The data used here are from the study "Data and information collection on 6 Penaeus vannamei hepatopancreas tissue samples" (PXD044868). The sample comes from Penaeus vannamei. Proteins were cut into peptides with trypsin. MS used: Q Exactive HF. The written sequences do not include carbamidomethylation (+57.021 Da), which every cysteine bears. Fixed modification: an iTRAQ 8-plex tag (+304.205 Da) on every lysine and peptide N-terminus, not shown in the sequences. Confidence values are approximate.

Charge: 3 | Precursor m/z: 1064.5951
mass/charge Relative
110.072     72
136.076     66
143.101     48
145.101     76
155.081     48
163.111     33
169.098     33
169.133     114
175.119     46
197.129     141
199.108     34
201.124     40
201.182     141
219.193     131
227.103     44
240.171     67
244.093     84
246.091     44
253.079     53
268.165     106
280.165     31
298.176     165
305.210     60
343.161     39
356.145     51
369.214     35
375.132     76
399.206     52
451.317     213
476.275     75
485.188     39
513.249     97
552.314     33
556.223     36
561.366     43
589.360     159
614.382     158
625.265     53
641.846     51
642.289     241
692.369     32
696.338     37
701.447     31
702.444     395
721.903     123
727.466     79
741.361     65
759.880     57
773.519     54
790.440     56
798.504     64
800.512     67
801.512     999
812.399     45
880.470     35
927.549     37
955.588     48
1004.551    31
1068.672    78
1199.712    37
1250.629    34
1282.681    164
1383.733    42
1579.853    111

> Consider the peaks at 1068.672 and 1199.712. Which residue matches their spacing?
The spacing of 131.040 matches methionine (M), whose residue mass is 131.040.

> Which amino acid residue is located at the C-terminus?
K, that is, lysine.

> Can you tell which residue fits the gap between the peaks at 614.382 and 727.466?
For a gap of 113.084, the match is leucine or isoleucine (L/I), with residue mass 113.084.

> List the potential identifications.
GNILVPGIMNEVAPVTPEEEALYK, 90%

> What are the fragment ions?
imm. Y 136.076 | internal-PG 155.081 | internal-AP 169.098 | internal-VP-CO 169.133 | internal-VP 197.129 | internal-TP 199.108 | internal-VT 201.124 | internal-PE 227.103 | internal-NE 244.093 | internal-MN 246.091 | internal-PGI 268.165 | internal-PVT-H2O 280.165 | internal-PVT 298.176 | internal-NEV 343.161 | internal-PEE 356.145 | internal-APVT 369.214 | internal-MNE 375.132 | internal-PGIM 399.206 | y1 451.317 | b2 476.275 | internal-PEEE 485.188 | internal-PGIMN 513.249 | internal-PEEEA 556.223 | a3 561.366 | b3 589.360 | y2 614.382 | y8 2+ 641.846 | internal-PGIMNE 642.289 | y9 2+ 692.369 | b4 702.444 | y3 727.466 | a5 773.519 | y4 798.504 | b5 801.512 | y5 927.549 | b7 955.588 | b8 1068.672 | b9 1199.712 | y8 1282.681 | y9 1383.733 | y11 1579.853

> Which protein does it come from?
Putative cytosolic non-specific dipeptidase (C7M84_014210, A0A3R7PII9), residues 258 to 281; it is shared, with other genes numbering 1.

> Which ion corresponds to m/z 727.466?
What appears at m/z 727.466 is y3, namely the last 3 residues (LYK), charge 1+.